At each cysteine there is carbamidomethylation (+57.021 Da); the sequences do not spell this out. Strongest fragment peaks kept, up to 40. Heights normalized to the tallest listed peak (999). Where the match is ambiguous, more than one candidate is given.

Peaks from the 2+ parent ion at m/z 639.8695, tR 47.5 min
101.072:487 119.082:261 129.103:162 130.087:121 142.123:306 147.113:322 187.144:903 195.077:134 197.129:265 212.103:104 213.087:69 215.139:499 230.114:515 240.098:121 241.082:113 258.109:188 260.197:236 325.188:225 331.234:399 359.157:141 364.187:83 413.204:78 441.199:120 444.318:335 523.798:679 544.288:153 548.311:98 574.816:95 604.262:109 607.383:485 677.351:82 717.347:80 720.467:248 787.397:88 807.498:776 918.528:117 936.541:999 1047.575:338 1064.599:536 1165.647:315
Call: ITQESLYLALK 99%
Modifications: none
Formula: C59H99N13O18
Protein's organism: Photorhabdus laumondii
Measured neutral mass: 1277.724 Da
Order not fixed by the main ion series: none
Peaks accounted for: imm Q at 101.072, y1-H2O at 129.103, y1-NH3 at 130.087, y1 at 147.113, a2 at 187.144, b2-H2O at 197.129, int TQ-H2O at 212.103, b2 at 215.139, int TQ at 230.114, int QE-H2O at 240.098, int QE at 258.109, y2 at 260.197, b3-H2O at 325.188, y3 at 331.234, int TQE at 359.157, int SLY at 364.187, y4 at 444.318, y9-H2O^2 at 523.798, y10-NH3^2 at 574.816, y5 at 607.383, y6 at 720.467, y7 at 807.498, y8-H2O at 918.528, y8 at 936.541, y9-NH3 at 1047.575, y9 at 1064.599, y10 at 1165.647

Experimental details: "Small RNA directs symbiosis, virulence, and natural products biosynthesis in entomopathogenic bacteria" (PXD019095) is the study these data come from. Origin (species): Photorhabdus laumondii. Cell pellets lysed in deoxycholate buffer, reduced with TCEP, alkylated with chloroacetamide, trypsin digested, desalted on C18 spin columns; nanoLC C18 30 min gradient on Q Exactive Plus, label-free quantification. Proteins were digested with trypsin.